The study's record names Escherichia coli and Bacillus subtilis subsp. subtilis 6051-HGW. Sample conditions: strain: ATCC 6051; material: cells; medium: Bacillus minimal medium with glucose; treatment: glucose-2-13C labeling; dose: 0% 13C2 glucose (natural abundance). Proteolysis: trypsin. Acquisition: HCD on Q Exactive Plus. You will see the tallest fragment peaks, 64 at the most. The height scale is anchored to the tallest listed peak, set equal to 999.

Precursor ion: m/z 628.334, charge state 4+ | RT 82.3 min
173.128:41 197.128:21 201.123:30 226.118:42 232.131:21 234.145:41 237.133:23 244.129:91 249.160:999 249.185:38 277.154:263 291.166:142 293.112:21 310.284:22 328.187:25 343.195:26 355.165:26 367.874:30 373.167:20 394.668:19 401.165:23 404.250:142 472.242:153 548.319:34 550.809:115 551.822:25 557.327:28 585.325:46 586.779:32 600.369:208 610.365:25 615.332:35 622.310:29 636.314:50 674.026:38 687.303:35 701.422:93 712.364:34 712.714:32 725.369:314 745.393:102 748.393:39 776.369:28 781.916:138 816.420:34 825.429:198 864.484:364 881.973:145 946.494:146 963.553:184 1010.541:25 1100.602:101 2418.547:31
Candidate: YIVDKEISLGYEHVYTPVLGSK (99%)
Modified residues: none | Molecular formula: C117H180N26O35 | Theoretical neutral mass: 2509.3104 Da | Species: Bacillus subtilis | Neutral mass: 2509.307 Da
Identified fragments: [(234.145, "y2 +SK"), (291.166, "y3 +G"), (404.250, "y4 +L"), (600.369, "y6 +PV"), (701.422, "y7 +T"), (864.484, "y8 +Y"), (963.553, "y9 +V"), (1100.602, "y10 +H"), (550.809, "y10(2+)"), (615.332, "y11(2+) +E"), (725.369, "y13(2+) +GY"), (781.916, "y14(2+) +L"), (825.429, "y15(2+) +S"), (881.973, "y16(2+) +I"), (946.494, "y17(2+) +E"), (1010.541, "y18(2+) +K"), (674.026, "y18(3+)"), (712.364, "y19(3+) +D"), (745.393, "y20(3+) +V"), (277.154, "b2 +YI"), (748.393, "b6"), (816.420, "y15-H2O(2+)"), (249.160, "a2"), (173.128, "int(IS-CO)"), (197.128, "int(PV)"), (201.123, "int(IS)"), (237.133, "int(HV)"), (244.129, "int(DK)"), (293.112, "int(YE)"), (328.187, "int(IVD)"), (343.195, "int(VDK)"), (472.242, "int(VDKE)")]